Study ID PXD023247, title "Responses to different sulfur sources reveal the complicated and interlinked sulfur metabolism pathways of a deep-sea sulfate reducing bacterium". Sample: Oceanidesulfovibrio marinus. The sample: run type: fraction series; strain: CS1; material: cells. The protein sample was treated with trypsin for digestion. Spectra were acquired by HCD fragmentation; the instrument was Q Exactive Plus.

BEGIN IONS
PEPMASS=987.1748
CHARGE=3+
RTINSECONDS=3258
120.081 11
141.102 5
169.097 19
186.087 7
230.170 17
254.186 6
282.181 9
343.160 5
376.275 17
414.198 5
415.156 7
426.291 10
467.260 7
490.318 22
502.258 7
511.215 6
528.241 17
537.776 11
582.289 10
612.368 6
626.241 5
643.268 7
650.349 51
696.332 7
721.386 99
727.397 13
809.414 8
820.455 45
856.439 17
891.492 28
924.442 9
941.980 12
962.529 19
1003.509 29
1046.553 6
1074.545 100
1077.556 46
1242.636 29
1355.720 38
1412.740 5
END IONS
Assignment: (tmt)-PVWDEFAPAIGQDNIDAAVAC(cam)NK(tmt)
How sure: 99%
Monoisotopic mass: 2958.4951 Da
Precursor mass error: +2.5 ppm
Bond coverage: 17 of 22
Species: Oceanidesulfovibrio marinus
Neutral mass: 2958.503 Da
Order taken from the database: P1-V2, P8-A9, Q12-I15
Peak annotations: 120.08 is immonium F, 141.10 is int(AP-CO), 169.10 is int(AP), 186.09 is int(GQ), 230.17 is whole tag, 282.18 is int(PAI), 343.16 is int(DNI), 376.28 is y1, 414.20 is int(IGQD), 415.16 is int(GQDN), 426.29 is b2, 467.26 is int(PAIGQ), 490.32 is y2, 582.29 is int(PAIGQD), 612.37 is b3, 650.35 is y3, 721.39 is y4, 727.40 is b4, 820.46 is y5, 856.44 is b5, 891.49 is y6, 962.53 is y7, 1003.51 is b6, 1046.55 is a7, 1074.55 is b7, 1077.56 is y8, 1242.64 is b9, 1355.72 is b10, 1412.74 is b11